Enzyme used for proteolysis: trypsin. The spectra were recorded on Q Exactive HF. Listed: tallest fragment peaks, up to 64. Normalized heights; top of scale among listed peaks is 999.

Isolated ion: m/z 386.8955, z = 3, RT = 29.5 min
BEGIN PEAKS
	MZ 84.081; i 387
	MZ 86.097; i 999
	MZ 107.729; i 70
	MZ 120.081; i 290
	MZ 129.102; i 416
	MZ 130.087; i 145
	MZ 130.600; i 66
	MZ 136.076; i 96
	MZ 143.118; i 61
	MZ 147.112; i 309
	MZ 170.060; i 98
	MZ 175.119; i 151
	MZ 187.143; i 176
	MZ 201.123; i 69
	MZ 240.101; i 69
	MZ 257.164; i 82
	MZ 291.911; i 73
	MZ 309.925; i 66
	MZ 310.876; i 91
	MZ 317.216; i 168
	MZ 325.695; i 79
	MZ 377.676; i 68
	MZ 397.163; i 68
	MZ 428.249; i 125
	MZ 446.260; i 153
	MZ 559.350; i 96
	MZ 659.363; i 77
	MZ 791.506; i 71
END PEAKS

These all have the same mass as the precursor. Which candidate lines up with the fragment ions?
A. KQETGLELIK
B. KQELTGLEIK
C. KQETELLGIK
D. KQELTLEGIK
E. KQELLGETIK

D fits best. Matched b and y ions per candidate: 4 for A, 4 for B, 4 for C, 6 for D and 3 for E.

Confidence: 0.99
Peak annotations: {"84.081": "imm. K-NH3", "86.097": "imm. L/I", "120.081": "b2-H2O++", "129.102": "y1-H2O", "130.087": "y1-NH3", "130.600": "y2++", "147.112": "y1", "257.164": "b2", "317.216": "y3", "428.249": "y4-H2O", "446.260": "y4", "559.350": "y5"}